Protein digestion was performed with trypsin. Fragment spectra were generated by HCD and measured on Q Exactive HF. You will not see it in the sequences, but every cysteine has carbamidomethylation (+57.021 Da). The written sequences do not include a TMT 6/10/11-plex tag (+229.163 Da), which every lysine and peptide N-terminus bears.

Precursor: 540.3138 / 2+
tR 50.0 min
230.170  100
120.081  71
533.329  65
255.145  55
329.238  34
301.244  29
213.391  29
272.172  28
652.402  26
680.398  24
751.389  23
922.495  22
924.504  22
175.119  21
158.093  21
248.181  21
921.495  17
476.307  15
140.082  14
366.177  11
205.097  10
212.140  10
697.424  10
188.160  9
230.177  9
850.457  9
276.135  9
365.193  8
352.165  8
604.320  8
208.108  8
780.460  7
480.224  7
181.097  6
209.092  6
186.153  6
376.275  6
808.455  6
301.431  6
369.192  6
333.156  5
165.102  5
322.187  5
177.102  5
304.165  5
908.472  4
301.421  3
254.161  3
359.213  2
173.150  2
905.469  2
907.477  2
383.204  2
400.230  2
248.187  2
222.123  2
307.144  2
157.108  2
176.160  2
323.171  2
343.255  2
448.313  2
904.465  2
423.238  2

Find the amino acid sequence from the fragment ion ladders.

The precursor sits at m/z 540.3138 with charge 2+, so the neutral mass is 1078.613 Da.

The y-ion series, read from the C-terminus, with a start of 19.018 (water plus a proton):
y1 175.119: +156.101 = R
y2 272.172: +97.053 = P
y3 400.230: +128.058 = Q
y5 604.320: +204.090 = a gap that could be F + G
y6 751.389: +147.069 = F
Delta (MH+ - last y): 328.23 = V with the terminal +229.16

Here is the b series, read from the N-terminus and starting from a proton (1.007):
b1 329.238: +328.231 = V with the terminal +229.16
b2 476.307: +147.069 = F
b3 533.329: +57.022 = G
b4 680.398: +147.069 = F
b5 808.455: +128.057 = Q
Step from the last b ion to MH+ less water: 253.15 = a gap that could be P + R

VFGFQPR is the matched peptide, and its calculated mass is 1078.613 Da.

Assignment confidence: 99%
Peak annotations: 120.081 [Imm-F] | 157.108 [y_1-H2O] | 158.093 [y_1-NH3] | 175.119 [y_1] | 177.102 [FG-CO internal] | 205.097 [FG internal] | 230.170 [intact tag] | 254.161 [y_2-H2O] | 255.145 [y_2-NH3] | 272.172 [y_2] | 276.135 [FQ internal] | 301.244 [a_1] | 329.238 [b_1] | 333.156 [GFQ internal] | 352.165 [FGF internal] | 383.204 [y_3-NH3] | 400.230 [y_3] | 448.313 [a_2] | 476.307 [b_2] | 480.224 [FGFQ internal] | 533.329 [b_3] | 604.320 [y_5] | 652.402 [a_4] | 680.398 [b_4] | 751.389 [y_6] | 780.460 [a_5] | 808.455 [b_5]